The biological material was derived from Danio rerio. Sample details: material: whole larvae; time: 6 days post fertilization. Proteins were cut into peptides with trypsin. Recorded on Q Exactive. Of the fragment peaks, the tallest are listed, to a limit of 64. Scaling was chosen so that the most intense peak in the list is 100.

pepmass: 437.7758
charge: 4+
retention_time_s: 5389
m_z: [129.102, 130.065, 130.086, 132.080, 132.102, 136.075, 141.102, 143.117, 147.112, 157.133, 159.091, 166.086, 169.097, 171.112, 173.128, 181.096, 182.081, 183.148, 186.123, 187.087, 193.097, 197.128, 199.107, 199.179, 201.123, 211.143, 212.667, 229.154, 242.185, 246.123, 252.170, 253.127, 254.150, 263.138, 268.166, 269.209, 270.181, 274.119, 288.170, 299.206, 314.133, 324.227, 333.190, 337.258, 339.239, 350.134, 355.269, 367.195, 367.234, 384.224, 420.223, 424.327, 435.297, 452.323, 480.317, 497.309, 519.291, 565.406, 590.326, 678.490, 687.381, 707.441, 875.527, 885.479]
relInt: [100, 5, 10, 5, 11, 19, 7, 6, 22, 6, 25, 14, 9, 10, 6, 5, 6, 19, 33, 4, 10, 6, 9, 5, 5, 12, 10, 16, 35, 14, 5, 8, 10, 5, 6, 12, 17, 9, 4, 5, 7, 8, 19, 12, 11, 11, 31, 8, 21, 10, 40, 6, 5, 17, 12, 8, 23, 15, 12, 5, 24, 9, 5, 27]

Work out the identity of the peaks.
y1-H2O (129.102), y1-NH3 (130.086), y1 (147.112), imm(W) (159.091), b2 (242.185), PAV internal (268.166), IGK internal (299.206), IPI internal (324.227), y2 (333.190), b3-H2O (337.258), KIP internal (339.239), b3 (355.269), PTPA internal (367.195), GKPT internal (384.224), y3 (420.223), a4 (424.327), b4-NH3 (435.297), b4 (452.323), y4 (519.291), b5 (565.406), y5 (590.326), b6 (678.490), y6 (687.381), y8 (885.479)

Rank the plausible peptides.
LKIPIIGKPTPAVSWK
Estimated confidence: secure